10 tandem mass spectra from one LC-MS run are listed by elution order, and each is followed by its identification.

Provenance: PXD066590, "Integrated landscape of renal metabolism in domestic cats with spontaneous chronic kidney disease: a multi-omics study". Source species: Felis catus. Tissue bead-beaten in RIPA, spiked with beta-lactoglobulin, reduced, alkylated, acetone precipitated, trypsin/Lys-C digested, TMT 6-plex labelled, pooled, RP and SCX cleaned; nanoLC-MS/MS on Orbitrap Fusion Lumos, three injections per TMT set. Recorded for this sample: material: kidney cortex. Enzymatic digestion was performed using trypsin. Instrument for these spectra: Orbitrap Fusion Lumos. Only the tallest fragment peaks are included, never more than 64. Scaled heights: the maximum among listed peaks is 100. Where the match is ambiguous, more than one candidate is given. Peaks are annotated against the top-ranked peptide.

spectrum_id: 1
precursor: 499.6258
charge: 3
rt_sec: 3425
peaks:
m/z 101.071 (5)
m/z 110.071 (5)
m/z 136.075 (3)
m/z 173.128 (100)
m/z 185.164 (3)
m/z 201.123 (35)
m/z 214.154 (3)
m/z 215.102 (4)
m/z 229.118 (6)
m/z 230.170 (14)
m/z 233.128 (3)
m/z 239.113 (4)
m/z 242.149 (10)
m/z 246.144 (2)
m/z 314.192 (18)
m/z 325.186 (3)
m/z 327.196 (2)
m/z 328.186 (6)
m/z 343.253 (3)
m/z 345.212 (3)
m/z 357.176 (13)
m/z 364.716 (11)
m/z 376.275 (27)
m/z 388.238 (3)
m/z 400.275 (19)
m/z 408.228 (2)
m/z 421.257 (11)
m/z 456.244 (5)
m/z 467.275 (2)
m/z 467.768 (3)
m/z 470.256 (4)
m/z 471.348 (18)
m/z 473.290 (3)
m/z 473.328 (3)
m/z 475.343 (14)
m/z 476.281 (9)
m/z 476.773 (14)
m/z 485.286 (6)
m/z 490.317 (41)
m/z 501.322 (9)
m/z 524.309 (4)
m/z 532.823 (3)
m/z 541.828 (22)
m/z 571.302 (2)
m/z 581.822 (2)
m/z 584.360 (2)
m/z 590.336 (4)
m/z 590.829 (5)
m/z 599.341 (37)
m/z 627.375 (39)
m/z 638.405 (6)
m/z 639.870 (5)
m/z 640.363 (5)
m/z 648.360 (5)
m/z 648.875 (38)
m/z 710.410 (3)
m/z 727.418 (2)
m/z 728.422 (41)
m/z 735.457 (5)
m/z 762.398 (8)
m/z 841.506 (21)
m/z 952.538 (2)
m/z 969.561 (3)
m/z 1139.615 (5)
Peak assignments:
y1+ +K(+229.16): 376.275
y2+ +N: 490.317
y3+ +H: 627.375
y3++: 314.192
y4+ +T: 728.422
y4++: 364.716
y5+ +L: 841.506
y5++: 421.257
y6+ +Q: 969.561
y6++: 485.286
y7++ +L: 541.828
y8++ +D: 599.341
y9++ +V: 648.875
b2+ +SL: 201.123
y2-NH3+: 473.290
y4-H2O+: 710.410
y6-NH3+: 952.538
y6-H2O++: 476.281
y6-NH3++: 476.773
y7-H2O++: 532.823
y8-H2O++: 590.336
y8-NH3++: 590.829
y9-H2O++: 639.870
y9-NH3++: 640.363
a2+: 173.128
int. LQ-CO: 214.154
int. VD: 215.102
int. DL: 229.118
int. TH: 239.113
int. LQ: 242.149
int. LVD: 328.186
int. DLQ: 357.176
int. VDLQ: 456.244
int. DLQL: 470.256
Q immonium: 101.071
H immonium: 110.071
tag ion: 230.170
Best match: SLVDLQLTHNK(+229.16) (prob. 0.99)

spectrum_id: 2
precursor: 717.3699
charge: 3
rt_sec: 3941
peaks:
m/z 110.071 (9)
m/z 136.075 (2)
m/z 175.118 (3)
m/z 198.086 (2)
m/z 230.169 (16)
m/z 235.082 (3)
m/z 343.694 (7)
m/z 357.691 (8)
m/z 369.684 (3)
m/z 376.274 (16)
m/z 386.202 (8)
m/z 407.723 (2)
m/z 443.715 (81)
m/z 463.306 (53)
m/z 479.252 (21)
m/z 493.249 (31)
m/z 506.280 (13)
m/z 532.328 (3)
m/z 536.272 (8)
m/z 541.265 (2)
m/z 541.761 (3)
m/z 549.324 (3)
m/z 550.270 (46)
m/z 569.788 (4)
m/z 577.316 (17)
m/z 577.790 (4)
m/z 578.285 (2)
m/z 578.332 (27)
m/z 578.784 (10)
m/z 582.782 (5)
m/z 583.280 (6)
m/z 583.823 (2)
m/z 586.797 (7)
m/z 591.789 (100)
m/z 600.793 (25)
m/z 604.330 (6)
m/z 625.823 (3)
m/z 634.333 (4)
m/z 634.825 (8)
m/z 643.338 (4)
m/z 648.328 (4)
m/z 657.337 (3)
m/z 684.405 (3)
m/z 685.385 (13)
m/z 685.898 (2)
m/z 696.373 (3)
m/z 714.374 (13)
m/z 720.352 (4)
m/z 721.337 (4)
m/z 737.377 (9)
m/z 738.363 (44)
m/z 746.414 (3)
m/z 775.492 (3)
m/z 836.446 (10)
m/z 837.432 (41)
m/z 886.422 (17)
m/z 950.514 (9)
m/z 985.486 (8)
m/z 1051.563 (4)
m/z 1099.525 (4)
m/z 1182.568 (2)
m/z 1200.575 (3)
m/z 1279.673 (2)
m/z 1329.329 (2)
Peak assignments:
y1+ +K(+229.16): 376.274
y2+ +S: 463.306
y3+ +N(+0.98): 578.332
y4+ +C(+57.02): 738.363
y4++: 369.684
y5+ +V: 837.432
y6+ +I: 950.514
y7+ +T: 1051.563
b2+ +(+229.16)-FE: 506.280
b3+ +A: 577.316
b4+ +H: 714.374
b4++: 357.691
b5++ +G: 386.202
b6+ +D: 886.422
b6++: 443.715
b7+ +V: 985.486
b7++: 493.249
b8+ +N: 1099.525
b8++: 550.270
b9+ +T: 1200.575
b9++: 600.793
b10++ +I: 657.337
y4-H2O+: 720.352
y4-NH3+: 721.337
b8-H2O++: 541.265
b8-NH3++: 541.761
b9-H2O+: 1182.568
b9-H2O++: 591.789
b10-H2O++: 648.328
a3+: 549.324
H immonium: 110.071
tag ion: 230.169
Best match: (+229.16)-FEAHGDVNTIVC(+57.02)N(+0.98)SK(+229.16) (prob. 0.99)

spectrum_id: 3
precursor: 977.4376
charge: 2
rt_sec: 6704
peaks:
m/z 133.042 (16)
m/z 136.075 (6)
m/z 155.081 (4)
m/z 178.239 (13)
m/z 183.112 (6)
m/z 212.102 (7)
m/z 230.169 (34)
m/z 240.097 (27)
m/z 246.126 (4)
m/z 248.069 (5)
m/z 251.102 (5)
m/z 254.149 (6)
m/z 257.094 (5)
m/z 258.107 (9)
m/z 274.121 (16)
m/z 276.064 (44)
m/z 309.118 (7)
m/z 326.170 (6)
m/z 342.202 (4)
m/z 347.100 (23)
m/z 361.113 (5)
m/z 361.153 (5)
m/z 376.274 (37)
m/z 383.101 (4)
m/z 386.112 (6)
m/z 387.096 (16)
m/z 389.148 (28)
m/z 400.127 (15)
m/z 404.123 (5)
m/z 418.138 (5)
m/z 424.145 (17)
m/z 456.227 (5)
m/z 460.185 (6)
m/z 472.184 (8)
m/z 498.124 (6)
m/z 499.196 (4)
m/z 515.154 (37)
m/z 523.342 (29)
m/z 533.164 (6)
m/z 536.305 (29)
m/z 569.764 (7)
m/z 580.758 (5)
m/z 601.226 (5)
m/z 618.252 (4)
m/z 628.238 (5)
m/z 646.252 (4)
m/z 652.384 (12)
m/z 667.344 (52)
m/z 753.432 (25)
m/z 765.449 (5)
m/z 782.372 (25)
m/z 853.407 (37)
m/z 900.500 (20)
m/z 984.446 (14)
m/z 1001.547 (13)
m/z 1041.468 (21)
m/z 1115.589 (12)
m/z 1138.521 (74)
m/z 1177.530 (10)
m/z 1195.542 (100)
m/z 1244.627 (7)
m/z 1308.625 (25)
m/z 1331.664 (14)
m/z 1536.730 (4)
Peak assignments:
y1+ +K(+229.16): 376.274
y2+ +C(+57.02): 536.305
y3+ +M: 667.344
y4+ +D: 782.372
y5+ +A: 853.407
y6+ +M: 984.446
y7+ +G: 1041.468
y8+ +P: 1138.521
y8++: 569.764
y9+ +G: 1195.542
y10+ +L: 1308.625
y12+ +DL: 1536.730
b2+ +EQ: 258.107
b3+ +C(+57.02): 418.138
b4+ +D: 533.164
b5+ +L: 646.252
y9-H2O+: 1177.530
b2-H2O+: 240.097
b3-H2O+: 400.127
b4-H2O+: 515.154
b5-H2O+: 628.238
a5+: 618.252
int. GP: 155.081
int. GPG: 212.102
int. C(+57.02)D-CO: 248.069
int. C(+57.02)D: 276.064
int. DLL: 342.202
int. C(+57.02)DL: 389.148
int. QC(+57.02)D: 404.123
int. PGMAD: 472.184
C(cam) immonium: 133.042
tag ion: 230.169
Best match: EQC(+57.02)DLLGPGMADMC(+57.02)K(+229.16) (prob. 0.99)

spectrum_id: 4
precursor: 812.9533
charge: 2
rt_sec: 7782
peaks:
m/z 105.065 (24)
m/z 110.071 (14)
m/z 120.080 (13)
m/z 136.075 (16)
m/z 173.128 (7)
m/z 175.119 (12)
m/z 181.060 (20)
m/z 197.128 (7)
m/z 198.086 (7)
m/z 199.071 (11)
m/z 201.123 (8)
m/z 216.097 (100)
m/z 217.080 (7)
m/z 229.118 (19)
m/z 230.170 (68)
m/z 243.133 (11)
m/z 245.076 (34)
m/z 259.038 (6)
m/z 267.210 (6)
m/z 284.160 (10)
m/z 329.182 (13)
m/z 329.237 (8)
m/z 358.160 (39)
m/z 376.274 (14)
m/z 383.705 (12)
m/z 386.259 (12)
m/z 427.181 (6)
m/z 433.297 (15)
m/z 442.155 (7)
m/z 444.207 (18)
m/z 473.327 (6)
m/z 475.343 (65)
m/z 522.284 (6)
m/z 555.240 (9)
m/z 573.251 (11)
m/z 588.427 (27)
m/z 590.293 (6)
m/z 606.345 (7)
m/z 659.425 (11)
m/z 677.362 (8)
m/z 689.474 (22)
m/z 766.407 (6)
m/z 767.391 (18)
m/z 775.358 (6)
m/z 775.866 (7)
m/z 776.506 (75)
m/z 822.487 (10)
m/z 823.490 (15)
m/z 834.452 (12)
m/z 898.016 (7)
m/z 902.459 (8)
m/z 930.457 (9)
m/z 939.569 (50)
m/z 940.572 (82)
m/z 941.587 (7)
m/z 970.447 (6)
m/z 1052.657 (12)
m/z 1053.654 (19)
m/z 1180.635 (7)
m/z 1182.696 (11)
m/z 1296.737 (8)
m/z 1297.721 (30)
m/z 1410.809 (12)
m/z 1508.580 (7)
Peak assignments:
y2+ +K(+229.16)V: 475.343
y3+ +I: 588.427
y4+ +T: 689.474
y5+ +S: 776.506
y6+ +Y: 939.569
y7+ +L: 1052.657
b2+ +SQ: 216.097
b3+ +I: 329.182
b4+ +D: 444.207
b5+ +E: 573.251
b2-H2O+: 198.086
b2-NH3+: 199.071
b4-NH3+: 427.181
b5-H2O+: 555.240
int. IDE: 358.160
int. STIK(+229.16): 659.425
Y immonium: 136.075
tag ion: 230.170
Best match: SQIDELYSTIK(+229.16)V (prob. 0.99)

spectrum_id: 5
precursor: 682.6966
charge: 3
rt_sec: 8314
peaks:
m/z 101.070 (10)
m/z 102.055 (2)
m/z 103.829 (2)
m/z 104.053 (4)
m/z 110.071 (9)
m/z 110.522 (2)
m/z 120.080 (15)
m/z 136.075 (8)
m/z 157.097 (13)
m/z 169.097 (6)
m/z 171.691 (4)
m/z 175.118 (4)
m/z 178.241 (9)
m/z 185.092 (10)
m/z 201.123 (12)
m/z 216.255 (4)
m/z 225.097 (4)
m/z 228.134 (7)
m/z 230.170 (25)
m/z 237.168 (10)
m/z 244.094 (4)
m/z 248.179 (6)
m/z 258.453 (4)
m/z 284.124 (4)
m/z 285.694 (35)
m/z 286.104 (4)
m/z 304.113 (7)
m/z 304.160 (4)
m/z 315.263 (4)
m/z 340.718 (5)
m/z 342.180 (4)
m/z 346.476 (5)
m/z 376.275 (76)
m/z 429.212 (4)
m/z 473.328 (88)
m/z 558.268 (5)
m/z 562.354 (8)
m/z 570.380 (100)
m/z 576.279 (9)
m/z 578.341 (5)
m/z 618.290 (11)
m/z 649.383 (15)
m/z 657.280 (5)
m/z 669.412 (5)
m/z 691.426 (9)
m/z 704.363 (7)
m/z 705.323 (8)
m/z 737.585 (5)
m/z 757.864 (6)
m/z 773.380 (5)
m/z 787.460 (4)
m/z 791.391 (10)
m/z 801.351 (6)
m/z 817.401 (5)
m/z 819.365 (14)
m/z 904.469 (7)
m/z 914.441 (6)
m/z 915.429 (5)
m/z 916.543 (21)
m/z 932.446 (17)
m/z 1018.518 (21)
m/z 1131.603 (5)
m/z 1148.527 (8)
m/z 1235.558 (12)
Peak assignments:
y1+ +K(+229.16): 376.275
y2+ +P: 473.328
y2++: 237.168
y3+ +P: 570.380
y3++: 285.694
b2+ +SP: 185.092
b4+ +PF: 429.212
b5+ +F: 576.279
b6+ +E: 705.323
b7+ +N: 819.365
b8+ +L: 932.446
b11+ +TSD: 1235.558
b5-H2O+: 558.268
b7-H2O+: 801.351
b8-H2O+: 914.441
b8-NH3+: 915.429
a2+: 157.097
int. NL: 228.134
int. EN: 244.094
int. TSD-H2O: 286.104
int. TSD: 304.113
int. PPF: 342.180
int. PPFFE: 618.290
Q immonium: 101.070
E immonium: 102.055
F immonium: 120.080
tag ion: 230.170
Best match: SPPFFENLTSDIQPPK(+229.16) (prob. 0.99)

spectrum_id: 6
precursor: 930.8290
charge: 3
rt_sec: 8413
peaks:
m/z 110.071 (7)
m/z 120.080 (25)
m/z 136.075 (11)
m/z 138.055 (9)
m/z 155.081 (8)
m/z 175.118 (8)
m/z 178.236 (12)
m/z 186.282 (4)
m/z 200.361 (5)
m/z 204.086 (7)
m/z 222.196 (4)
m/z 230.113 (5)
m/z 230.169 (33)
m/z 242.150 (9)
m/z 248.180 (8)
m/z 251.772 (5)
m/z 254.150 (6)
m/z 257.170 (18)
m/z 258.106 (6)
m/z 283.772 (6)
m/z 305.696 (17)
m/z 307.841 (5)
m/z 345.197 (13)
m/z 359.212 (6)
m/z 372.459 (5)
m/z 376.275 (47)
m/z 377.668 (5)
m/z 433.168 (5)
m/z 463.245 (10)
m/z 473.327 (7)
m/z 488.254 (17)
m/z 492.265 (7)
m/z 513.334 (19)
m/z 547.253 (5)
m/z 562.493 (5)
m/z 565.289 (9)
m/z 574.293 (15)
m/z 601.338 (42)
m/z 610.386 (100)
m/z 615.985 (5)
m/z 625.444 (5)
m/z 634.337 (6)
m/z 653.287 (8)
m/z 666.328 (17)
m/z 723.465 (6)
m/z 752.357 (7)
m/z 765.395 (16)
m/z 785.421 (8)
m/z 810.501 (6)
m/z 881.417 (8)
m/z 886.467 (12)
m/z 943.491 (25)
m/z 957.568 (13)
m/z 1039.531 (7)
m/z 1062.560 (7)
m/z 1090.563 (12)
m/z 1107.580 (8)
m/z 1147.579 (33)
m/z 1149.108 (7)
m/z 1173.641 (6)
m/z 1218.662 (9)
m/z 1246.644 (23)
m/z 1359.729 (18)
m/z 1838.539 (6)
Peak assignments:
y1+ +K(+229.16): 376.275
y2+ +H: 513.334
y2++: 257.170
y3+ +P: 610.386
y3++: 305.696
y4+ +I: 723.465
y5+ +S: 810.501
y6+ +F: 957.568
y8+ +TD: 1173.641
b1+ +(+229.16)-E: 359.212
b2+ +E: 488.254
b3+ +L: 601.338
b5+ +PS: 785.421
b6+ +T: 886.467
b7+ +G: 943.491
b8+ +F: 1090.563
b9+ +G: 1147.579
b10+ +V: 1246.644
b11+ +I: 1359.729
a8+: 1062.560
int. QE-CO: 230.113
int. IQ: 242.150
int. QE: 258.106
int. PSTGFG: 547.253
H immonium: 110.071
F immonium: 120.080
tag ion: 230.169
Best match: (+229.16)-EELPSTGFGVIQETDFSIPHK(+229.16) with an M+1 precursor (prob. 0.98)

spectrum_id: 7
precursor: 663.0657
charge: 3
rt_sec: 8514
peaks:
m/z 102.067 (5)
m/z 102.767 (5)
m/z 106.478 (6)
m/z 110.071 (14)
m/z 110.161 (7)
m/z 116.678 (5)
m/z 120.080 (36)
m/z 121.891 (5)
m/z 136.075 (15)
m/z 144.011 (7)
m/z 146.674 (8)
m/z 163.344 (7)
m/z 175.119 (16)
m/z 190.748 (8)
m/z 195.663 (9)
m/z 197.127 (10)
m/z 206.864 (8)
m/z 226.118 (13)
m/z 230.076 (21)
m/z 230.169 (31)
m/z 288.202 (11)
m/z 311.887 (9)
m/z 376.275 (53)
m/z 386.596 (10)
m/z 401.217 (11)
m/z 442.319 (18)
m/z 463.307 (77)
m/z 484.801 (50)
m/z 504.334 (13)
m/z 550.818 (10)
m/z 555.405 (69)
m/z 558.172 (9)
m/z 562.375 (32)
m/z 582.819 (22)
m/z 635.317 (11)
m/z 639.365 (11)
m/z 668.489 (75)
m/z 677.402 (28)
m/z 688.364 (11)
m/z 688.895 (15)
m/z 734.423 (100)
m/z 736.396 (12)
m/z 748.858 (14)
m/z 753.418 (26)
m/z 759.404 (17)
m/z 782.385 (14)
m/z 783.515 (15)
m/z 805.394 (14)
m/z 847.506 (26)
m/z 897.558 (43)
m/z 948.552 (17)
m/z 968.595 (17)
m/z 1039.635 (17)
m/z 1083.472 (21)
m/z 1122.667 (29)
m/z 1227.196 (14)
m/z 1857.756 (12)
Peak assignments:
y1+ +K(+229.16): 376.275
y2+ +S: 463.307
y3+ +V: 562.375
y4+ +D: 677.402
y5+ +G: 734.423
y6+ +L: 847.506
y7+ +T: 948.552
b2+ +(+229.16)-VL: 442.319
b3+ +L: 555.405
b4+ +I: 668.489
b5+ +N(+0.98): 783.515
b6+ +N: 897.558
b7+ +A: 968.595
b8+ +A: 1039.635
b9-H2O+: 1122.667
int. N(+0.98)N: 230.076
tag ion: 230.169
Best match: (+229.16)-VLLIN(+0.98)NAATLGDVSK(+229.16) (prob. 0.95)

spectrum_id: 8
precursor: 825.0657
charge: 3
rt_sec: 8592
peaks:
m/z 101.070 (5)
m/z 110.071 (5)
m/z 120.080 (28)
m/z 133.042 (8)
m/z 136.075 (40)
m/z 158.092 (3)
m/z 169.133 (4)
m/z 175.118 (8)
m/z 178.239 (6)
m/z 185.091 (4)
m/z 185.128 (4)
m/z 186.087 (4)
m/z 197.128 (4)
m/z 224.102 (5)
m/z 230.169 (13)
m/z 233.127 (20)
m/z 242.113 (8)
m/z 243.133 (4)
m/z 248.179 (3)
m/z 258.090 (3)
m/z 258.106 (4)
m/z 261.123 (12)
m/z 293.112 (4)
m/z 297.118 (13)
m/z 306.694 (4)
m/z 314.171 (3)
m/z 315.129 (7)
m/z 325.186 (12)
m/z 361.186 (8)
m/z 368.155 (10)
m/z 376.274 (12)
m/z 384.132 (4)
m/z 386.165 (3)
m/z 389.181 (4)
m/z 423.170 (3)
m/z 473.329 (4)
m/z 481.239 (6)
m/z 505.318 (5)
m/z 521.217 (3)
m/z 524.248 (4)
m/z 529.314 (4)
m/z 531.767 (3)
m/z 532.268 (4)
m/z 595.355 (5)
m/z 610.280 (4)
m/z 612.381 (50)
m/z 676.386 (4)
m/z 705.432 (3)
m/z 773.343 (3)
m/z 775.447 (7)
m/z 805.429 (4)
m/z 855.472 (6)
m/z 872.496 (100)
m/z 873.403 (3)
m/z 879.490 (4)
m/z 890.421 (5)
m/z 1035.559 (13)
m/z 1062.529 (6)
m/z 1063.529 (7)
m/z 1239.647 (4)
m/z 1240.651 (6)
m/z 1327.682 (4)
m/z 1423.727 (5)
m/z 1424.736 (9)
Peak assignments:
y1+ +R: 175.118
y5+: 612.381
y5++: 306.694
y6+ +Y: 775.447
y7+ +P: 872.496
y8+ +Y: 1035.559
y10+ +GF: 1239.647
y12+ +PS: 1423.727
b3+ +EGQ: 315.129
b4+ +A: 386.165
b8+: 890.421
y1-NH3+: 158.092
y5-NH3+: 595.355
y7-NH3+: 855.472
b3-H2O+: 297.118
b4-H2O+: 368.155
b5-H2O+: 481.239
b6-H2O+: 610.280
b7-H2O+: 773.343
b8-NH3+: 873.403
int. PV-CO: 169.133
int. PS: 185.091
int. AL: 185.128
int. GQ: 186.087
int. PV: 197.128
int. PSG-H2O: 224.102
int. YP-CO: 233.127
int. PSG: 242.113
int. LE: 243.133
int. C(+57.02)P: 258.090
int. YP: 261.123
int. EY: 293.112
int. ALE: 314.171
int. PVQ: 325.186
int. PSGF: 389.181
int. YVC(+57.02): 423.170
Q immonium: 101.070
F immonium: 120.080
C(cam) immonium: 133.042
Y immonium: 136.075
y10+ M+1: 1240.651
Best match: EGQALEYVC(+57.02)PSGFYPYPVQIR (prob. 0.99)

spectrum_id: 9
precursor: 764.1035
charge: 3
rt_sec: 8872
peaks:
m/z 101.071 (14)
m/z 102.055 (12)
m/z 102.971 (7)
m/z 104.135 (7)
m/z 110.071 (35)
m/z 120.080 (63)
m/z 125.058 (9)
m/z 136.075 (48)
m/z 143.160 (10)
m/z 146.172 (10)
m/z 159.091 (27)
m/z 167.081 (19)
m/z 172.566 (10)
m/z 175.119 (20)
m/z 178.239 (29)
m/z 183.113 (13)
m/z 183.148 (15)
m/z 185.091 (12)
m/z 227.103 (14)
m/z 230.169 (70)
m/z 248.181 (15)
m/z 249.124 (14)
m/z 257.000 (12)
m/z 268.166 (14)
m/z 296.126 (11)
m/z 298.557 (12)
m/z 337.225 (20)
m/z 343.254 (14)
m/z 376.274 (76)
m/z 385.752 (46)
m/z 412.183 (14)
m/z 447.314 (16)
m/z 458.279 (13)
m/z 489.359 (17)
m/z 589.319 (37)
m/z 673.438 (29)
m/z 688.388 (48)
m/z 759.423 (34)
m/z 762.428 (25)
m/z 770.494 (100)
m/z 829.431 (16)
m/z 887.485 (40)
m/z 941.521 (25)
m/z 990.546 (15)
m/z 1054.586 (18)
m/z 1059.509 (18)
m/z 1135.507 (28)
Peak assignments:
y1+ +K(+229.16): 376.274
y2+ +L: 489.359
y4+ +PS: 673.438
y4++: 337.225
y5+ +P: 770.494
y5++: 385.752
b2+ +(+229.16)-DL: 458.279
b3+ +M: 589.319
b4+ +V: 688.388
b5+ +A: 759.423
b6+ +Q: 887.485
int. PS-H2O: 167.081
int. PS: 185.091
Q immonium: 101.071
F immonium: 120.080
tag ion: 230.169
Best match: (+229.16)-DLMVAQFSTPSLPPSLK(+229.16) with an M+1 precursor (prob. 0.99)

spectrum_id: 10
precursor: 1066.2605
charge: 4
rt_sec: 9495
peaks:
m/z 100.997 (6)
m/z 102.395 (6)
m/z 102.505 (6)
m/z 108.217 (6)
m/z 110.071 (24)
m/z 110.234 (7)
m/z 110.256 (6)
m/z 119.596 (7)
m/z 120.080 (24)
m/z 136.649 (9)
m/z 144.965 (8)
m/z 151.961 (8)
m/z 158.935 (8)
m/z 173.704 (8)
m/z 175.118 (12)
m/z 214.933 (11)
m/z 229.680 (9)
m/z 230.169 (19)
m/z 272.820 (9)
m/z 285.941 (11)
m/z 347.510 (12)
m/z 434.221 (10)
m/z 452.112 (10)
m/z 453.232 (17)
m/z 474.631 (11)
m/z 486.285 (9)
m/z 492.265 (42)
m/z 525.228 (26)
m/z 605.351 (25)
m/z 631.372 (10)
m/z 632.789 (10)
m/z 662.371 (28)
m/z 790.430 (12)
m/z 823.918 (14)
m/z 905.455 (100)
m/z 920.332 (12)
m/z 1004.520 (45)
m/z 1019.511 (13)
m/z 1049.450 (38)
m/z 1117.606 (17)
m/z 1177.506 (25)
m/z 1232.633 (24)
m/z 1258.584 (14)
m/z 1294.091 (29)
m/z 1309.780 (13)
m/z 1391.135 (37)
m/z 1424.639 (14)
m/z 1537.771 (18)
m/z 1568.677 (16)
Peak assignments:
y1+ +R: 175.118
y8+: 1049.450
y8++: 525.228
y9+ +Q: 1177.506
y12+ +YLD: 1568.677
y20++: 1258.584
y21++ +A: 1294.091
y23++ +GH: 1391.135
b2+ +(+229.16)-FD: 492.265
b3+ +L: 605.351
b4+ +G: 662.371
b5+ +Q: 790.430
b6+ +D: 905.455
b7+ +V: 1004.520
b8+ +I: 1117.606
b9+ +D: 1232.633
b12+ +FTG: 1537.771
H immonium: 110.071
F immonium: 120.080
tag ion: 230.169
Best match: (+229.16)-FDLGQDVIDFTGHALALYRTDDYLDQPC(+57.02)C(+57.02)ETINR with an M+1 precursor (prob. 0.90)